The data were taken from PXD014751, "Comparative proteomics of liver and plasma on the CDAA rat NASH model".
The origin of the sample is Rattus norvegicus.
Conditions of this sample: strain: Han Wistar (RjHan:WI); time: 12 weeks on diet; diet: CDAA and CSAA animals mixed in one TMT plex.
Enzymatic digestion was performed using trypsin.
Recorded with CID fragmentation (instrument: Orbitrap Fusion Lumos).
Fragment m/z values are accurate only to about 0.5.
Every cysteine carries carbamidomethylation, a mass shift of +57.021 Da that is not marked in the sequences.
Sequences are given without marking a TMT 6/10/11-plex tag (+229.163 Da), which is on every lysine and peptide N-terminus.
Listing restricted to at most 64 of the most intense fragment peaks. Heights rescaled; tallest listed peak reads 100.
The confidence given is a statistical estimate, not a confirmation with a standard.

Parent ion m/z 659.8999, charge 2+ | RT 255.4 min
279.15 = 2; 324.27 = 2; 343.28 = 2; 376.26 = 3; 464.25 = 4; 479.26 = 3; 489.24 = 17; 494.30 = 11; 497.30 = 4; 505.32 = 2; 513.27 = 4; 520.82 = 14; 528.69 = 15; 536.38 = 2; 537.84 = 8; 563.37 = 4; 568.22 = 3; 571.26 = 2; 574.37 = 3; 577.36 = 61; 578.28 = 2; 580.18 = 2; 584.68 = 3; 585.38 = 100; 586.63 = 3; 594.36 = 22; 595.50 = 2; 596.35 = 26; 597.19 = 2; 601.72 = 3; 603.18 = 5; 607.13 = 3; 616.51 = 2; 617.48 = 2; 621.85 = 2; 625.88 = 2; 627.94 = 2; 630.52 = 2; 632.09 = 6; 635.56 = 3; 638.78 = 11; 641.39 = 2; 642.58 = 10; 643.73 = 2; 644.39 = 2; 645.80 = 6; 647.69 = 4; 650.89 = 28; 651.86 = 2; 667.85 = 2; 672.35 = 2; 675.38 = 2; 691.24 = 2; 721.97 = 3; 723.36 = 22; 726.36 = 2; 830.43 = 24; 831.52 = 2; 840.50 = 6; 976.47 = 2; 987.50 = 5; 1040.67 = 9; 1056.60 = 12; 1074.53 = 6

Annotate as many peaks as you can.
723.36 y6
976.47 y9
497.30 b3
596.35 b4
840.50 b6
987.50 b7
1074.53 b8
675.38 b5-H2O
1056.60 b8-H2O
650.89 prec-H2O(2+)
597.19 b4 13C

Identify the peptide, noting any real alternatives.
1) LGPVPFFSLL (99%)

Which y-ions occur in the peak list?
y6 and y9.

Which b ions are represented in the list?
b3, b4, b6, b7 and b8.